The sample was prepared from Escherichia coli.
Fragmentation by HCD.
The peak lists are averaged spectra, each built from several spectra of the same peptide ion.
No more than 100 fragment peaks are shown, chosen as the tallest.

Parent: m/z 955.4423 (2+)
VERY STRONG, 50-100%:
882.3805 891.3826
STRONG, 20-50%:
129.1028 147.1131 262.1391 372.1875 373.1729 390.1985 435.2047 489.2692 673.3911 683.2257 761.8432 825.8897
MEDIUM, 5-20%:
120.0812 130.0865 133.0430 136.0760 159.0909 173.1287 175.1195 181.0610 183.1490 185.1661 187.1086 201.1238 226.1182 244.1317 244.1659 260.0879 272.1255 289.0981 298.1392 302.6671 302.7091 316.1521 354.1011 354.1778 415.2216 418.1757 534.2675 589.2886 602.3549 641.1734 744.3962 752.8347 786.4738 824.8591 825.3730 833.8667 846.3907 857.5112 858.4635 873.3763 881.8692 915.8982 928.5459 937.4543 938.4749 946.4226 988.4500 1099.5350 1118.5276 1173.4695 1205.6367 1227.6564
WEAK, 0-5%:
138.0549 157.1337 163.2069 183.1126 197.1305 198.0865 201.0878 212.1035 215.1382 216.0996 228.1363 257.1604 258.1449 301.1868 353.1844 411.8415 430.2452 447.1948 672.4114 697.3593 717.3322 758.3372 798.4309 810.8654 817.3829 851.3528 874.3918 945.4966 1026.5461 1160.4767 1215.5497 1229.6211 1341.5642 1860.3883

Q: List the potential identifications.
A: SGDANTD(+43.99)YNAAIALVQDK
Match confidence: 99%
Competing matches: none close

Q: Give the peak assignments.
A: 147.11 (y1 +K), 262.14 (y2 +D), 390.20 (y3 +Q), 489.27 (y4 +V), 602.35 (y5 +L), 673.39 (y6 +A), 786.47 (y7 +I), 857.51 (y8 +A), 928.55 (y9 +A), 1205.64 (y11 +YN), 825.89 (y15 2+), 260.09 (b3 +SGD), 129.10 (y1-H2O), 130.09 (y1-NH3), 244.13 (y2-H2O), 372.19 (y3-H2O), 373.17 (y3-NH3), 817.38 (y15-NH3 2+), 946.42 (prec-H2O 2+), 136.08 (Imm-Y)